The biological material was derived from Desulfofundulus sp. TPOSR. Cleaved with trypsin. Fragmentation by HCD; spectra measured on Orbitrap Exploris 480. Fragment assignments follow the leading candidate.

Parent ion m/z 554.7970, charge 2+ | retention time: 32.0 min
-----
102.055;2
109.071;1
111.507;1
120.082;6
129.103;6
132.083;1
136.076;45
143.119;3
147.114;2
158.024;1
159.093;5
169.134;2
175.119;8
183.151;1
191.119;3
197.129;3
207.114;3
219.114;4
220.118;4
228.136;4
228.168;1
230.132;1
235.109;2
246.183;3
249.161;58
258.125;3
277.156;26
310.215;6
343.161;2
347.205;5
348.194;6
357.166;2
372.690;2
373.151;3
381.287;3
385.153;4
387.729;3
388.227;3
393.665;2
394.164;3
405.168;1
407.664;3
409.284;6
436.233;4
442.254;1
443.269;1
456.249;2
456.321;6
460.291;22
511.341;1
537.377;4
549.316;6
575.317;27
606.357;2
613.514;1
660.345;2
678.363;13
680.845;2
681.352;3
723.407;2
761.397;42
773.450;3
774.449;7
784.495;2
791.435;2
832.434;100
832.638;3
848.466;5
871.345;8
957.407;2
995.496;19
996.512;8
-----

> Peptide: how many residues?
A total of 9 residues.

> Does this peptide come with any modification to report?
No reportable modification.

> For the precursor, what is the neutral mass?
With 1.00728 as the proton mass, (m/z − 1.00728) × 2 = 1107.579 Da.

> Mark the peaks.
832.434 (y_7) | 249.161 (a_2) | 136.076 (immonium Y) | 761.397 (y_6) | 575.317 (y_5) | 277.156 (b_2) | 460.291 (y_4) | 995.496 (y_8) | 175.119 (y_1) | 348.194 (b_3) | 347.205 (y_3) | 159.093 (immonium W) | 258.125 (internal-AW) | 207.114 (internal-YA-CO) | 373.151 (internal-AWD) | 235.109 (internal-YA) | 372.690 (y_6-NH3²⁺) | 230.132 (internal-AW-CO)

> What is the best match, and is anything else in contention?
- LYAWDLATR, 0.99